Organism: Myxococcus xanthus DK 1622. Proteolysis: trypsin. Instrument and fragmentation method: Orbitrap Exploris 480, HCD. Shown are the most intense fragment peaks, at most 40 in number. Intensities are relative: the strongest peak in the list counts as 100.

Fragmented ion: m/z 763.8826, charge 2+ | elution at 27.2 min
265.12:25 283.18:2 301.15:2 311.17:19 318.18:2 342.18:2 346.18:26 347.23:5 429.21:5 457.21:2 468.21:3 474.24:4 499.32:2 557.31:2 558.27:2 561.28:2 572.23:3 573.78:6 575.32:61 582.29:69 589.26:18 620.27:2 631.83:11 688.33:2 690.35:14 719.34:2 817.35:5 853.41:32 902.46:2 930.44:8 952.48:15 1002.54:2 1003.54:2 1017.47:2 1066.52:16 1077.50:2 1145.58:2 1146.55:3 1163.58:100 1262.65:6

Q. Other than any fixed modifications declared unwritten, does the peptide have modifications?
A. Modifications to report: none.

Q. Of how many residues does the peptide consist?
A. It contains 13 residues.

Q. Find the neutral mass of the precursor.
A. A neutral mass of 1525.751 Da follows from (m/z − 1.00728) × 2.

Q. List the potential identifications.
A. YTVPNVYDPMISK
Confidence: 0.99
Alternatives: nothing close

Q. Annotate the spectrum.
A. 265.12 -> b2, 311.17 -> internal VPN, 342.18 -> internal PMI, 346.18 -> b3-H2O, 347.23 -> y3, 429.21 -> internal PMIS, 457.21 -> internal DPMI, 474.24 -> internal PNVY, 557.31 -> y5-H2O, 573.78 -> y10-NH3++, 575.32 -> y5, 582.29 -> y10++, 589.26 -> internal PNVYD, 631.83 -> y11++, 690.35 -> y6, 853.41 -> y7, 952.48 -> y8, 1066.52 -> y9, 1146.55 -> y10-NH3, 1163.58 -> y10, 1262.65 -> y11

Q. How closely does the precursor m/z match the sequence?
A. +1.3 ppm, based on a calculated m/z of 763.8816.

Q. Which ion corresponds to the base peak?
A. Peak m/z 1163.58 -> y10: the last 10 residues (PNVYDPMISK), charge 1+.

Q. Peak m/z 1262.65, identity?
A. Peak at m/z 1262.65, assigned y11: the last 11 residues (VPNVYDPMISK), charge 1+.

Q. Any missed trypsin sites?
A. No missed sites.